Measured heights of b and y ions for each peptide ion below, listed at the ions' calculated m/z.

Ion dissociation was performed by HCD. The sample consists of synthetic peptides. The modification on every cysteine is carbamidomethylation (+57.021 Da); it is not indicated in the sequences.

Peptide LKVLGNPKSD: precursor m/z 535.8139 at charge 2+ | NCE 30
{134.045, 21} "y1"
{221.077, 17} "y2"
{242.186, 67} "b2"
{341.255, 43} "b3"
{349.172, 4} "y3"
{425.779, 5} "b8++"
{446.225, 52} "y4"
{454.339, 13} "b4"
{469.295, 8} "b9++"
{479.272, 42} "y9++"
{511.360, 2} "b5"
{560.267, 7} "y5"
{617.289, 41} "y6"
{625.403, 8} "b6"
{722.456, 2} "b7"
{730.373, 60} "y7"
{829.441, 100} "y8"
{850.551, 9} "b8"
{957.536, 3} "y9"

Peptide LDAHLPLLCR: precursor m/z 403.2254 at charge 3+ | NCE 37
{175.119, 25} "y1"
{219.111, 2} "b4++"
{229.118, 3} "b2"
{329.689, 3} "y5++"
{335.150, 20} "y2"
{437.214, 20} "b4"
{448.234, 34} "y3"
{550.298, 7} "b5"
{561.318, 20} "y4"
{647.351, 2} "b6"
{658.370, 100} "y5"
{771.455, 20} "y6"

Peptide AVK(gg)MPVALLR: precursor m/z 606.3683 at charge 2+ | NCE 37
{171.113, 5} "b2"
{175.119, 16} "y1"
{288.203, 5} "y2"
{334.726, 2} "y6++"
{401.287, 2} "y3"
{413.251, 14} "b3"
{472.324, 6} "y4"
{521.315, 2} "y8++"
{544.291, 3} "b4"
{571.393, 3} "y5"
{668.445, 100} "y6"
{799.486, 52} "y7"
{1041.624, 24} "y8"

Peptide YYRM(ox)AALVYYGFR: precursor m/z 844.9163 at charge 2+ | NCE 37
{175.119, 100} "y1"
{322.187, 4} "y2"
{327.134, 37} "b2"
{379.209, 22} "y3"
{483.235, 49} "b3"
{542.272, 30} "y4"
{705.336, 66} "y5"
{772.345, 4} "b6"
{804.404, 87} "y6"
{885.429, 13} "b7"
{917.488, 57} "y7"
{984.497, 16} "b8"
{988.525, 76} "y8"
{1059.562, 98} "y9"

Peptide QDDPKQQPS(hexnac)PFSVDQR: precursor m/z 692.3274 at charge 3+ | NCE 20
{244.093, 3} "b2"
{303.178, 11} "y2"
{359.120, 2} "b3"
{420.696, 2} "b7++"
{424.717, 4} "y7++"
{469.222, 2} "b8++"
{618.299, 8} "y9++"
{840.385, 5} "b7"
{848.426, 8} "y7"
{858.931, 6} "y13++"
{886.902, 2} "b14++"
{916.445, 2} "y14++"
{937.437, 100} "b8"

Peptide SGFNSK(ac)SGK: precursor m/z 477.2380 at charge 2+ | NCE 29
{145.061, 17} "b2"
{147.113, 20} "y1"
{204.134, 10} "y2"
{291.166, 26} "y3"
{292.129, 12} "b3"
{405.211, 15} "y7++"
{406.172, 3} "b4"
{461.272, 18} "y4"
{548.304, 56} "y5"
{662.347, 100} "y6"
{809.415, 21} "y7"
{866.437, 13} "y8"

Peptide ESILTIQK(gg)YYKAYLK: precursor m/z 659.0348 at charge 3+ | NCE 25
{147.113, 4} "y1"
{217.082, 8} "b2"
{260.197, 2} "y2"
{330.166, 8} "b3"
{423.260, 2} "y3"
{443.250, 2} "b4"
{474.763, 2} "y7++"
{494.297, 2} "y4"
{544.298, 1} "b5"
{595.824, 6} "b9++"
{659.861, 24} "y9++"
{716.403, 40} "y10++"
{766.927, 100} "y11++"
{785.440, 2} "b7"
{823.469, 56} "y12++"
{880.011, 13} "y13++"
{923.527, 4} "y14++"
{948.519, 2} "y7"
{1190.642, 1} "b9"

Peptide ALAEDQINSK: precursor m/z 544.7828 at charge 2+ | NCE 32
{147.113, 4} "y1"
{185.128, 100} "b2"
{234.145, 11} "y2"
{256.166, 17} "b3"
{348.188, 42} "y3"
{385.208, 2} "b4"
{452.722, 3} "y8++"
{461.272, 19} "y4"
{500.235, 1} "b5"
{509.264, 2} "y9++"
{589.330, 17} "y5"
{704.357, 44} "y6"
{833.400, 36} "y7"
{904.437, 97} "y8"
{1017.521, 2} "y9"

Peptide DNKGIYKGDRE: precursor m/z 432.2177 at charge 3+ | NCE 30
{148.060, 6} "y1"
{230.077, 6} "b2"
{302.656, 13} "y5++"
{304.162, 12} "y2"
{384.188, 14} "y6++"
{415.194, 14} "b4"
{419.188, 6} "y3"
{469.241, 43} "y8++"
{476.210, 100} "y4"
{528.278, 13} "b5"
{533.288, 37} "y9++"
{590.309, 4} "y10++"
{604.305, 31} "y5"
{691.341, 4} "b6"
{767.368, 12} "y6"
{880.452, 3} "y7"
{937.474, 5} "y8"

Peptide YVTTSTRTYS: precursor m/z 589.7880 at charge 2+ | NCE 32
{106.050, 1} "y1"
{263.139, 18} "b2"
{364.187, 3} "b3"
{526.262, 2} "y4"
{627.310, 7} "y5"
{714.342, 21} "y6"
{815.389, 24} "y7"
{910.463, 2} "b8"
{916.437, 100} "y8"
{1015.505, 6} "y9"